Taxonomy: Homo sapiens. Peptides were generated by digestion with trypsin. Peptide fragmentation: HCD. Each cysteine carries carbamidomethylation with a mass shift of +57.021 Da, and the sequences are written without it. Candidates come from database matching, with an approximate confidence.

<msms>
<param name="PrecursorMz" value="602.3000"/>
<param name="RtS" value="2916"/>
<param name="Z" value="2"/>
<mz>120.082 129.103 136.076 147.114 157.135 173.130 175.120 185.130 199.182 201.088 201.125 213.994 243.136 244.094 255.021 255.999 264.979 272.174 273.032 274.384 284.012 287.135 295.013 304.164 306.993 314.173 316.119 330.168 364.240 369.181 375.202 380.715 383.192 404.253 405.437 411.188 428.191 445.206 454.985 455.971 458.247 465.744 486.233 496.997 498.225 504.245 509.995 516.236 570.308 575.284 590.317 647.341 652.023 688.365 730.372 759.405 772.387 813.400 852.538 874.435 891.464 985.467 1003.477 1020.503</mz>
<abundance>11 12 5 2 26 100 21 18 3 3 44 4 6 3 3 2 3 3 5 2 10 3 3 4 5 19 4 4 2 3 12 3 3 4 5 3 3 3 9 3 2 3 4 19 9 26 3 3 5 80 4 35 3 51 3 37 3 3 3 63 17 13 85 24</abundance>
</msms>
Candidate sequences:
1. SLEDALAEAQ[Deamidated]R (prob. 0.99)
Modifications: deamidation on Q10; Monoisotopic mass: 1202.5779 Da; Bond coverage: 9 of 10; Measured neutral mass: 1202.585 Da; Residues the ladder does not order: S1-L2
Fragment assignments:
* 157.135 = int. AL-CO
* 173.130 = a(2)
* 175.120 = y(1)
* 185.130 = int. AL
* 201.088 = int. AE
* 201.125 = b(2)
* 243.136 = int. LE
* 287.135 = y(2)-NH3
* 304.164 = y(2)
* 314.173 = int. LAE
* 316.119 = int. EDA
* 330.168 = b(3)
* 375.202 = y(3)
* 486.233 = y(4)-H2O
* 498.225 = b(5)-H2O
* 504.245 = y(4)
* 516.236 = b(5)
* 575.284 = y(5)
* 688.365 = y(6)
* 759.405 = y(7)
* 874.435 = y(8)
* 985.467 = y(9)-H2O
* 1003.477 = y(9)